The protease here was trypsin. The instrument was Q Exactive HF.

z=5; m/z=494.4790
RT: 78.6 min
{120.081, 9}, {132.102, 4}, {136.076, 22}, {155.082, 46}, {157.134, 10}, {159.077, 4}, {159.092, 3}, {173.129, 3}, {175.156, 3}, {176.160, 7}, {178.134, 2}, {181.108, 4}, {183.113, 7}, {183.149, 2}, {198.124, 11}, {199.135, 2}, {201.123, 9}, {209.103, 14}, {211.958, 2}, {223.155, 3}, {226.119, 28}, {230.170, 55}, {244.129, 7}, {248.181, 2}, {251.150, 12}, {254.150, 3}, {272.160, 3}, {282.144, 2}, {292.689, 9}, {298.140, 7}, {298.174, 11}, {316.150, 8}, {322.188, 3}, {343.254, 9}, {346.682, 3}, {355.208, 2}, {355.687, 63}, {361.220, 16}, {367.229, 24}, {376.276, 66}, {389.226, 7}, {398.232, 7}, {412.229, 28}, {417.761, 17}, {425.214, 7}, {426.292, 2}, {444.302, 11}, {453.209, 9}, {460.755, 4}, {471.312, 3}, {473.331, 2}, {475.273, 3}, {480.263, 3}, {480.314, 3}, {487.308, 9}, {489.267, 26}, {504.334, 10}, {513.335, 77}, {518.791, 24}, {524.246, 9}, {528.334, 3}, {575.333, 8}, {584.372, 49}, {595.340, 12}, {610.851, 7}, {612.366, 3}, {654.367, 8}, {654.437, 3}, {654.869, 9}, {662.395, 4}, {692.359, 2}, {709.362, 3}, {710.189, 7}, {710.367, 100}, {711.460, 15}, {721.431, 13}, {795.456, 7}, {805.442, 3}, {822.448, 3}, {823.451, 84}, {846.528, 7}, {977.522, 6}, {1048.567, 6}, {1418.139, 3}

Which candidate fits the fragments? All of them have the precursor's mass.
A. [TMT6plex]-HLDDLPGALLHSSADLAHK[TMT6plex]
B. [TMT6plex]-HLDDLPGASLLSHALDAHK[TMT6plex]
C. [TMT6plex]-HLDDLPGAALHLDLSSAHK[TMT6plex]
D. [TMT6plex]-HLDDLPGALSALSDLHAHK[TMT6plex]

Choice D ([TMT6plex]-HLDDLPGALSALSDLHAHK[TMT6plex]).

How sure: 99%
Annotated peaks:
internal-PG	155.082
internal-SA	159.077
internal-LS-CO	173.129
internal-HA-CO	181.108
internal-LS-H2O	183.113
internal-LS	201.123
internal-HA	209.103
internal-LH-CO	223.155
internal-PGA	226.119
tag ion	230.170
internal-LH	251.150
internal-ALS-H2O	254.150
internal-ALS	272.160
y3++	292.689
internal-LSD-H2O	298.140
b3++	298.174
internal-LSD	316.150
internal-LHA	322.188
b4-H2O++	346.682
b4++	355.687
y4++	361.220
b1+	367.229
y1+	376.276
b5++	412.229
y5++	417.761
internal-SDLH	453.209
b6++	460.755
y6++	475.273
b7-H2O++	480.263
b2+	480.314
b7++	489.267
y2+	513.335
y7++	518.791
y8++	575.333
y3+	584.372
b3+	595.340
y9++	610.851
y10++	654.367
y10++ isotope	654.869
b4-H2O+	692.359
b4+	710.367
y4+	721.431
a5+	795.456
b5-H2O+	805.442
b5+	823.451
b7+	977.522
b8+	1048.567